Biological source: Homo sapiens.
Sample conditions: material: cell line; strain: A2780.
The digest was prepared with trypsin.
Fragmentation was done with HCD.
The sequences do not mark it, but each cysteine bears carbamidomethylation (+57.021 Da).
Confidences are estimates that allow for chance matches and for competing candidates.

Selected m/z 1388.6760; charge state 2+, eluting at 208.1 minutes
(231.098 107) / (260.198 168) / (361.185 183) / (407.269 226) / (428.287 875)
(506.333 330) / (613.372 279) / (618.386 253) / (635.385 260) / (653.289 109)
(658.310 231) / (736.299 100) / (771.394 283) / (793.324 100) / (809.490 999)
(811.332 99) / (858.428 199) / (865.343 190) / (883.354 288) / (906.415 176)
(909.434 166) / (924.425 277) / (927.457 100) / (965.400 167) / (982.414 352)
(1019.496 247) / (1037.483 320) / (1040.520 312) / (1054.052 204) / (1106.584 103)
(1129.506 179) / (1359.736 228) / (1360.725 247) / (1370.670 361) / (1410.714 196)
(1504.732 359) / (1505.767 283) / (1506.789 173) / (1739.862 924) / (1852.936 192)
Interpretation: TEFTQGM(ox)ILPTMNGESVDPVGQPALK (strong)
Precursor mass error: -3.1 ppm | Explained intensity: 48% | Bonds covered: 10 of 25 | Neutral mass: 2775.337 Da | Residues whose order the peaks leave open: T1-E2, F3-M7, P10-T11, N13-D18, P19-V20, G21-Q22, P23-A24, L25-K26
Peak identities: 231.098: b2; 260.198: y2; 428.287: y4; 613.372: y6; 771.394: y15^2; 793.324: b7-H2O; 809.490: y8; 811.332: b7; 906.415: b8-H2O; 924.425: b8; 1019.496: b9-H2O; 1037.483: b9; 1410.714: y14; 1739.862: y17; 1852.936: y18